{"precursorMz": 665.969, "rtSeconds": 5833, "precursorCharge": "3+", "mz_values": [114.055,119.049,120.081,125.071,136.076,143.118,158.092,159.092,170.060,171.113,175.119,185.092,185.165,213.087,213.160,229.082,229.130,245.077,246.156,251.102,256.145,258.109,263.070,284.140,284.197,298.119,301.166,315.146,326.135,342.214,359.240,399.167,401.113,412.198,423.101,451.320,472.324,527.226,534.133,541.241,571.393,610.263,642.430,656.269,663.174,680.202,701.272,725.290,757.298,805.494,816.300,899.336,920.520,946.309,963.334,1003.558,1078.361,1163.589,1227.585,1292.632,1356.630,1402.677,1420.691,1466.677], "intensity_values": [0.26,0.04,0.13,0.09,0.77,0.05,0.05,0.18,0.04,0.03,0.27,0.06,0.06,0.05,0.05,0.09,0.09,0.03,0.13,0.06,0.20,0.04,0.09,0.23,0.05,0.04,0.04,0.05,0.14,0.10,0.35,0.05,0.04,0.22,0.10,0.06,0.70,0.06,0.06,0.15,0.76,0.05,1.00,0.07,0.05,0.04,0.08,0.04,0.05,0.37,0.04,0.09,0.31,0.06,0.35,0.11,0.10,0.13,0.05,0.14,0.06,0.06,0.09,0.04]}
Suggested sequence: [Acetyl]-ADPWQEC[Carbamidomethyl]M[Oxidation]DYAVILAR
Assignment confidence: very strong
Modifications: acetylation on the N-terminus, carbamidomethylation on C7 and oxidation on M8; Elemental formula: C87H130N22O28S2; Monoisotopic mass: 1994.8866 Da; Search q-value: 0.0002; Source protein: Inositol monophosphatase 1 (Impa1, P97697); Protein's organism: Rattus norvegicus; Measured neutral mass: 1994.885 Da
Fragment ions: y6+ at 642.43, imm Y at 136.08, y5+ at 571.39, y4+ at 472.32, y7+ at 805.49, y3+ at 359.24, y8+ at 920.52, y1+ at 175.12, b1+ at 114.06, internal PW at 284.14, internal PWQ at 412.20, internal PW-CO at 256.15, imm W at 159.09, internal PWQE at 541.24, b3+ at 326.14, y11-CH4SO+ at 1292.63, y2+ at 246.16, y10-CH4SO+ at 1163.59, y9-CH4SO+ at 1003.56, y3-NH3+ at 342.21, internal C[Carbamidomethyl]M[Oxidation]D at 423.10, y12-CH4SO+ at 1420.69, y2-NH3+ at 229.13, b2+ at 229.08, internal M[Oxidation]D at 263.07, internal PWQEC[Carbamidomethyl] at 701.27, internal DPWQ at 527.23, internal VI-CO at 185.17, internal DP-CO at 185.09, y11+ at 1356.63, y10+ at 1227.59, internal AVI at 284.20, y1-NH3+ at 158.09, internal AV-CO at 143.12, internal WQ at 315.15, internal VI at 213.16, internal DPW at 399.17, internal DP at 213.09, y12-H2O+ at 1466.68, internal QE at 258.11, internal AV at 171.11

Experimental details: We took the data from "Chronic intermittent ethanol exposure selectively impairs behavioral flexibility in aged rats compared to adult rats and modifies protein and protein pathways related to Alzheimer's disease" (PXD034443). Organism: Rattus norvegicus. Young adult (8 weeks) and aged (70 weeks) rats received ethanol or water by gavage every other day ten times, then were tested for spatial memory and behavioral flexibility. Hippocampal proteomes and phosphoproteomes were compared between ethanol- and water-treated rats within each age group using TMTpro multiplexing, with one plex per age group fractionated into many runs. Conditions of this sample: material: hippocampus; time: aged (70 weeks old at start); tmt mix: ethanol gavage and water gavage rats; fraction: 10. Proteolysis: trypsin. Instrument used: Q Exactive HF.